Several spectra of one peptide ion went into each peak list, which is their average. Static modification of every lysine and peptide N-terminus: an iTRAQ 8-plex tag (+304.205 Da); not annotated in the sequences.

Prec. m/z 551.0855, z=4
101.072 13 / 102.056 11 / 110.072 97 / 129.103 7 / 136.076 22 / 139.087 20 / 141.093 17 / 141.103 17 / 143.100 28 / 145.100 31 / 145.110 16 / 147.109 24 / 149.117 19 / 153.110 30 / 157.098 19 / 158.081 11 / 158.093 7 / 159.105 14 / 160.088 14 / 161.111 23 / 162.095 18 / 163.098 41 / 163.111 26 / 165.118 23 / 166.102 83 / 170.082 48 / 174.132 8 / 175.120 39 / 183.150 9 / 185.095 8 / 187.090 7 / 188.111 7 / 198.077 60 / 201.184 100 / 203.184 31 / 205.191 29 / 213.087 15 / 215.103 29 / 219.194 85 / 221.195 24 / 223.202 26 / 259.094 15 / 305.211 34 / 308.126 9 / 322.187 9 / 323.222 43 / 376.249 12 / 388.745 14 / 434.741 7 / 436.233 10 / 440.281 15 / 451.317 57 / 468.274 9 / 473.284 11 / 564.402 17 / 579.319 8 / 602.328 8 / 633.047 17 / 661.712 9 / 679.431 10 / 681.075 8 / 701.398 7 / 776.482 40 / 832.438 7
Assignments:
175.120 y1+
473.284 y4+
602.328 y5+
701.398 y6+
832.438 y7+
376.249 b1+
158.093 y1-NH3+
102.056 immonium E
305.211 cleaved tag
What it could be:
1) AKKEMVEANLR 0.90
PTMs: only the fixed ones
Theoretical neutral mass: 2200.3130 Da
Share of listed intensity explained: 9%
From protein: RNA polymerase sigma factor RpoD (rpoD, P00579)
Taxon: Escherichia coli
Residues whose order the peaks leave open: K2-E4, A8-L10

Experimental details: The sample was taken from Escherichia coli. MS/MS fragmentation: HCD.